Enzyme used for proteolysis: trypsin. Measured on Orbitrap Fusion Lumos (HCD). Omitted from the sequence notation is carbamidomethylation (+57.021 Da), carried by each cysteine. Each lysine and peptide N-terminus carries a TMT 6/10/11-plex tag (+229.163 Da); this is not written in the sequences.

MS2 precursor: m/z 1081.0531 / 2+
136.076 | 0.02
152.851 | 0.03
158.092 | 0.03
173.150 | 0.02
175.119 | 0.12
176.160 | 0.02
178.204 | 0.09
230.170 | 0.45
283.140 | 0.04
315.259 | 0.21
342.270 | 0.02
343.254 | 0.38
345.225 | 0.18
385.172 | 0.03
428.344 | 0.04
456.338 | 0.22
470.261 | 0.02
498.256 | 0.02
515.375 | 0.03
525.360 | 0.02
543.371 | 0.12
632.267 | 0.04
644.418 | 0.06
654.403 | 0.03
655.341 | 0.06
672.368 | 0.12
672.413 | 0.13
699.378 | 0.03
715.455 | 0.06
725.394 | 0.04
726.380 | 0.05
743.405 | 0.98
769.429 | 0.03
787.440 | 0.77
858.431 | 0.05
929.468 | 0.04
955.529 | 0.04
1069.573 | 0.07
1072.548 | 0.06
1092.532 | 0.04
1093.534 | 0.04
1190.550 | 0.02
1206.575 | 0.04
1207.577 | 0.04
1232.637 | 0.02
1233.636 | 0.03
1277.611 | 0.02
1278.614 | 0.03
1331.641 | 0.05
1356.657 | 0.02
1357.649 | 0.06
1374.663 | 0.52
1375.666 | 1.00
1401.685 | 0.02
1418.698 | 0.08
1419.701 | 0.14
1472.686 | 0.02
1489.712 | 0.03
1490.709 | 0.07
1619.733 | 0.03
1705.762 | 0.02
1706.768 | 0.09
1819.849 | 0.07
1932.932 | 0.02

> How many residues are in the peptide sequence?
It contains 18 residues.

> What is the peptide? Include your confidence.
1. LLSEDPANYADAPTEGIR (confidence 0.99)

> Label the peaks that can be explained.
175.119 -> y1 | 345.225 -> y3 | 672.368 -> y6 | 743.405 -> y7 | 858.431 -> y8 | 929.468 -> y9 | 1092.532 -> y10 | 1206.575 -> y11 | 1277.611 -> y12 | 1374.663 -> y13 | 1705.762 -> y16 | 343.254 -> b1 | 456.338 -> b2 | 543.371 -> b3 | 672.413 -> b4 | 787.440 -> b5 | 955.529 -> b7 | 1069.573 -> b8 | 1232.637 -> b9 | 1418.698 -> b11 | 158.092 -> y1-NH3 | 655.341 -> y6-NH3 | 725.394 -> y7-H2O | 726.380 -> y7-NH3 | 1356.657 -> y13-H2O | 1357.649 -> y13-NH3 | 525.360 -> b3-H2O | 654.403 -> b4-H2O | 769.429 -> b5-H2O | 1401.685 -> b11-NH3 | 315.259 -> a1 | 428.344 -> a2 | 515.375 -> a3 | 644.418 -> a4 | 1072.548 -> p-NH3²⁺ | 283.140 -> PAN internal | 385.172 -> DAPT internal | 498.256 -> PTEGI internal | 632.267 -> PANYAD internal | 136.076 -> immonium Y | 230.170 -> cleaved tag | 1093.534 -> y10 iso1 | 1207.577 -> y11 iso1 | 1233.636 -> b9 iso1 | 1278.614 -> y12 iso1 | 1419.701 -> b11 iso1

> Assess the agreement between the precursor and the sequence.
The computed m/z is 1081.0524; the error is therefore +0.7 ppm.

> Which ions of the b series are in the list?
b1, b2, b3, b4, b5, b7, b8, b9 and b11.

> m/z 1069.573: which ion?
m/z 1069.573 is identified as b8, representing the first 8 residues (LLSEDPAN), charge 1+.

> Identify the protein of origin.
5-oxoprolinase (Oplah, Q8K010), residues 35 to 52.